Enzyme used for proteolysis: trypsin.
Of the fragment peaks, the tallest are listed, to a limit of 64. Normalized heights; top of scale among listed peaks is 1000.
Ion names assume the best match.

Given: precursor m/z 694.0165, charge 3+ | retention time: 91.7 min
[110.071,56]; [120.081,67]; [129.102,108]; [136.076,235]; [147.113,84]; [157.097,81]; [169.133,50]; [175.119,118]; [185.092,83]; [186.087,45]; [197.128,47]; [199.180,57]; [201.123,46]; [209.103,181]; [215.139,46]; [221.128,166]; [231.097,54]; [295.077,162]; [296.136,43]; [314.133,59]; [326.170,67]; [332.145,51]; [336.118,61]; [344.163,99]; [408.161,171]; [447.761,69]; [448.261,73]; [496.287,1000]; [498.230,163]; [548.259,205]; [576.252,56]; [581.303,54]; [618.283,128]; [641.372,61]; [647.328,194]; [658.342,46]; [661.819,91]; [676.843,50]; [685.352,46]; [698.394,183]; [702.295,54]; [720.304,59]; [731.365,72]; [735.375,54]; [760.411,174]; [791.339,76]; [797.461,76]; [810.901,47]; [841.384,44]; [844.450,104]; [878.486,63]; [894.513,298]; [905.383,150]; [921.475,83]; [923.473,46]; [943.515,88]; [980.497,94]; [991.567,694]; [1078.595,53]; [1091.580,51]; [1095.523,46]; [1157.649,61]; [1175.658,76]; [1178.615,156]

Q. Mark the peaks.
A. y1 +R = 175.119 | y6 = 641.372 | y7 +G = 698.394 | y8 +V = 797.461 | y9 +P = 894.513 | y9^2+ = 447.761 | y10 +P = 991.567 | y10^2+ = 496.287 | y11 +S = 1078.595 | y12 +P = 1175.658 | b2 +M(+15.99)M(+15.99) = 295.077 | b3 +I = 408.161 | b5 +PA = 576.252 | b7 +GS = 720.304 | b8 +A = 791.339 | b9 +N = 905.383 | y12-18 = 1157.649 | b3-64 = 344.163 | b7-18 = 702.295 | b9-64 = 841.384 | a5 = 548.259 | VG-28 internal = 129.102 | VG internal = 157.097 | PV-28 internal = 169.133 | PS internal = 185.092 | AN internal = 186.087 | PV internal = 197.128 | PAGSAN internal = 498.230 | y9^2+ isotope = 448.261

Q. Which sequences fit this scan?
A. M(+15.99)M(+15.99)IPAGSANPSPPVGPALGQR
Estimated confidence: very high, 99%

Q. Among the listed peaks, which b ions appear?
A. b2, b3, b5, b7, b8 and b9.

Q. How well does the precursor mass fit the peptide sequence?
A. Compared with the calculated m/z (694.0153), the error amounts to +1.7 ppm.